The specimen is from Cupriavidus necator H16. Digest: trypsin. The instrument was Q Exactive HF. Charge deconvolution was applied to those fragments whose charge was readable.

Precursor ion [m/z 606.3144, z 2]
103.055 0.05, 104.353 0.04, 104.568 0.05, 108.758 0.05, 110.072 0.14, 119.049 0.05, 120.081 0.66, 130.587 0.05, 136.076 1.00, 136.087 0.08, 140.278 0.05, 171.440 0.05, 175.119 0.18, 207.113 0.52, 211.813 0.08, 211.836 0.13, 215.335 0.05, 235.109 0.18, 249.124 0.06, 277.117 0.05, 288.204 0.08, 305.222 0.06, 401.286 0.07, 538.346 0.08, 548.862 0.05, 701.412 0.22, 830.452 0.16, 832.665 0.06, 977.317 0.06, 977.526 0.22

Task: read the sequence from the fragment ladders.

The precursor ion at m/z 606.3144 carries charge 2+, so its neutral mass is 1210.614 Da.

Take water plus a proton (19.018) as the start and read the y series from the C-terminus:
y1 175.119: +156.101 = R
y2 288.204: +113.085 = L/I
y3 401.286: +113.082 = L/I
y4 538.346: +137.060 = H
y5 701.412: +163.066 = Y
y6 830.452: +129.040 = E
y7 977.526: +147.074 = F
Mass difference, last y ion to MH+: 234.10 = possibly A + Y, or F + S, or H + P (order not shown)

What the steps support is [gap 234.10]FEYHLLR; they leave the rest open. Leu and Ile weigh the same, so both are written L.

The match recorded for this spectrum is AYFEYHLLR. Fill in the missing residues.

- AY: calculated 234.100, observed 234.10
Total: 1210.613 Da calculated, 1210.614 Da from the precursor.

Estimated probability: 0.99
What each peak is: 175.119 -> y1, 288.204 -> y2, 401.286 -> y3, 538.346 -> y4, 701.412 -> y5, 830.452 -> y6, 977.526 -> y7, 235.109 -> b2, 207.113 -> a2, 249.124 -> internal FE-CO, 277.117 -> internal FE, 110.072 -> imm. H, 120.081 -> imm. F, 136.076 -> imm. Y